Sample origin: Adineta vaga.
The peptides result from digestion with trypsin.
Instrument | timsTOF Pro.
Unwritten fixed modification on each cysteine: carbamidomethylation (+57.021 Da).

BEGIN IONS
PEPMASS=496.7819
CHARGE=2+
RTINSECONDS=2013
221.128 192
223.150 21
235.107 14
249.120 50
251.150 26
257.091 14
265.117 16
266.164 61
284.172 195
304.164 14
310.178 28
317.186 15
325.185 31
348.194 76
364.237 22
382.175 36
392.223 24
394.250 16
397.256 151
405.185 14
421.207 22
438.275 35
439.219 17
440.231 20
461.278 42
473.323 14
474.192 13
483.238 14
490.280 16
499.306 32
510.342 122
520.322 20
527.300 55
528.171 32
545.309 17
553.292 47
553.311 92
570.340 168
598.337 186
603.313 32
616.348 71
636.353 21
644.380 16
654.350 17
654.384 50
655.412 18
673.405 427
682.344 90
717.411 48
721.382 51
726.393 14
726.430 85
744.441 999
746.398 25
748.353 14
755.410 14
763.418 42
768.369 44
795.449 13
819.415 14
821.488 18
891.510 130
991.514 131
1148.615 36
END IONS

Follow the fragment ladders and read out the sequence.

The precursor's neutral mass is 991.549 Da, given m/z 496.7819 and charge 2+.

The y series goes from the C-terminus, and its starting value is water plus a proton (19.018):
y2 284.172: +265.154 = possibly H + K (order not shown)
y3 397.256: +113.084 = L/I
y4 510.342: +113.086 = L/I
y5 673.405: +163.063 = Y
y6 744.441: +71.036 = A
y7 891.510: +147.069 = F
Beyond the last y ion, up to the whole peptide (MH+): 101.05 = T

That gives TFAYLL[265.154 Da]; these steps do not settle the rest. Read L as L or I.

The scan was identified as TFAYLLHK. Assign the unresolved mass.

HK accounts for the 265.154 gap (calc. 265.154).
Its calculated mass is 991.549 Da, and the precursor gives 991.549.

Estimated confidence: almost certain
Explained peaks:
744.441	y6
673.405	y5
284.172	y2
221.128	a2
397.256	y3
891.510	y7
510.342	y4
348.194	int(AYL)
527.300	int(YLLH)
249.120	b2
461.278	int(AYLL)
382.175	int(FAY)
251.150	int(LH)
364.237	int(LLH)
235.107	int(AY)